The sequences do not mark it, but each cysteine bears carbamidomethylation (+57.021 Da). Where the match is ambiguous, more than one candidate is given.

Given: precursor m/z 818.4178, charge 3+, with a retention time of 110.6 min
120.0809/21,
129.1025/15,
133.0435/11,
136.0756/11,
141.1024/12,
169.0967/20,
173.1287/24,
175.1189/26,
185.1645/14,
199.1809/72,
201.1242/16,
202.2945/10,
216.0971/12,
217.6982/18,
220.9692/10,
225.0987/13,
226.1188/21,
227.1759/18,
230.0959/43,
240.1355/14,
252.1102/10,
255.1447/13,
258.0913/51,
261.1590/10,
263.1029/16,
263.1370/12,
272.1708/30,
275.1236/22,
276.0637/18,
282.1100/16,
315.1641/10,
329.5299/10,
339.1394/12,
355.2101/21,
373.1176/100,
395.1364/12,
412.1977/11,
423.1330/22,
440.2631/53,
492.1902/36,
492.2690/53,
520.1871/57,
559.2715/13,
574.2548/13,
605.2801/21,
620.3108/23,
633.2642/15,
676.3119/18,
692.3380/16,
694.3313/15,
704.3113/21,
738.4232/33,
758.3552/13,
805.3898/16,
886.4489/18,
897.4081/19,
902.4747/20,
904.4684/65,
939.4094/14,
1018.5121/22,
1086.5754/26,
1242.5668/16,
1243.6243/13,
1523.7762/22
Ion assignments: 355.2101 y3, 492.2690 y4, 694.3313 y6, 904.4684 y8, 1018.5121 y9, 1523.7762 y14, 227.1759 b2, 129.1025 y1-H2O, 201.1242 y2-NH3, 676.3119 y6-H2O, 886.4489 y8-H2O, 199.1809 a2, 240.1355 internal-APA, 339.1394 internal-SHN, 373.1176 internal-PCD, 423.1330 internal-CDF, 520.1871 internal-PCDF, 704.3113 internal-PCDFIA, 120.0809 imm F, 133.0435 imm C(cam)
Proposed sequence: LIPCDFIAPAISHNPLSDHHAK (90%)
Elemental formula: C110H169N31O31S | Theoretical neutral mass: 2452.2321 Da | Error: -0.2 ppm | Backbone bonds with an ion: 7 of 21 | Source protein: Glucose-6-phosphate isomerase (pgi, B4EYR8) | Species: Proteus mirabilis | Order not fixed by the main ion series: P3-A8, P9-H13, P15-L16, S17-D18, H20-K22

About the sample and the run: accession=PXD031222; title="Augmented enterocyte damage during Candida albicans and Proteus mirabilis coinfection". Species in the dataset: Candida albicans and Proteus mirabilis HI4320. Sample details: strain: HI4320; medium: KBM cell culture medium; treatment: none (unconditioned medium); time: 5 h. The proteins had been digested by trypsin. Analysis was carried out on Q Exactive HF.